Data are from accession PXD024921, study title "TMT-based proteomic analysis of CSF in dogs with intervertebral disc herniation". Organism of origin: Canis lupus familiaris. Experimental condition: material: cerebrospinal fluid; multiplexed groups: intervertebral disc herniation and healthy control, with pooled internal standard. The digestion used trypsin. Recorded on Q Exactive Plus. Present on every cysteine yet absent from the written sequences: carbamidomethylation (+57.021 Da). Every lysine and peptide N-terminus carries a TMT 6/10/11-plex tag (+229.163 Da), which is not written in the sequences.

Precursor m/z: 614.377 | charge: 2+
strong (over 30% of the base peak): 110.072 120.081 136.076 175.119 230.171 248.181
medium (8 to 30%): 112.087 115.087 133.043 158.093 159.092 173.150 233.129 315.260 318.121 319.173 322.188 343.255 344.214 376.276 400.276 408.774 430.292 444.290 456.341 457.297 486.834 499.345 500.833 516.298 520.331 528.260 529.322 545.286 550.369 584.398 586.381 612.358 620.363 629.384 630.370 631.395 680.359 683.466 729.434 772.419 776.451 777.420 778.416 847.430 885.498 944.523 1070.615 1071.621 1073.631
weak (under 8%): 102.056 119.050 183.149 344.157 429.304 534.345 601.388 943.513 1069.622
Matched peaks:
ion	m/z
y1 +R	175.119
y4 +PLC	545.286
y6 +QV	772.419
y7 +L	885.498
b1 +I	343.255
b2 +L	456.341
b3 +Q	584.398
b4 +V	683.466
y1-17	158.093
y2-17	318.121
y4-17	528.260
a1	315.260
imm. R-17	112.087
imm. C(cam)	133.043
intact tag	230.171
Putative IDs:
1. ILQVPLCR | 0.98
Modifications: only the fixed ones | Molecular formula: C52[13C]4H99N14[15N]O13S | Monoisotopic mass: 1226.7372 Da | Cleavages seen: 5 of 7 | Protein: Folate receptor-like domain-containing protein (LOC476816, A0A8C0MV58) | Location: 131-138 | Organism: Canis lupus | Precursor neutral mass: 1226.739 Da | Order taken from the database: P5-C7